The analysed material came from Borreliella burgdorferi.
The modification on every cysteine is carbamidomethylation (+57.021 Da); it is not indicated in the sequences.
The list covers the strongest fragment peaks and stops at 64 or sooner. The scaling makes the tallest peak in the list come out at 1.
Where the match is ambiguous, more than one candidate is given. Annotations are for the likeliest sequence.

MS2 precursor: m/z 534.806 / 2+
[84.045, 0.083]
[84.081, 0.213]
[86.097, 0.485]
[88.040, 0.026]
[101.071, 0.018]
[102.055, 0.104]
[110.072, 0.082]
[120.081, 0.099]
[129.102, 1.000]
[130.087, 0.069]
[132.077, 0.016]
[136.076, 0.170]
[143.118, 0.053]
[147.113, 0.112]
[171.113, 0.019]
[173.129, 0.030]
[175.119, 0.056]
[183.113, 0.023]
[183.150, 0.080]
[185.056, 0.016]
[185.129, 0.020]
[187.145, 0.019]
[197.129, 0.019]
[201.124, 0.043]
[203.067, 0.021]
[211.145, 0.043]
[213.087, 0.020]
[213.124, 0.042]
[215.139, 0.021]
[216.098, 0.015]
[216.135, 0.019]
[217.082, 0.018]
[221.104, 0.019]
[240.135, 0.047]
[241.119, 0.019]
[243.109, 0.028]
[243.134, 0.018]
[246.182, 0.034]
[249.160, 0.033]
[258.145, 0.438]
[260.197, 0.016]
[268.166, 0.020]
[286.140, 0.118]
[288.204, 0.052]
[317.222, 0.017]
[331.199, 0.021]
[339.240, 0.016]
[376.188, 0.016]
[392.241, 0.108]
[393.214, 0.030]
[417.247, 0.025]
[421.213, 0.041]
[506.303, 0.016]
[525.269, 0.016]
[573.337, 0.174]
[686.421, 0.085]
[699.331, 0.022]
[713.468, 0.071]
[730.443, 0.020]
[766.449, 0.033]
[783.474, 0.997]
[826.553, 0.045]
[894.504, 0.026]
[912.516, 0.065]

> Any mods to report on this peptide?
Yes, report oxidation on M6.

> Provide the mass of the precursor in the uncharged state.
Take the m/z, subtract 1.00728, multiply what remains by 2, and you get 1067.597 Da.

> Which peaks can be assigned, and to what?
- y1, 147.11
- y2, 260.20
- y4++, 268.17
- b2, 258.15
- b3, 421.21
- y1-H2O, 129.10
- y1-NH3, 130.09
- b2-H2O, 240.14
- b2-NH3, 241.12
- a3, 393.21
- imm(E-H2O), 84.05
- imm(K-NH3), 84.08
- imm(L/I), 86.10
- imm(E), 102.06
- imm(Y), 136.08

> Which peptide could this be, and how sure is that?
KEYIKM[Oxidation]LK
Match confidence: 0.90
Not ruled out: none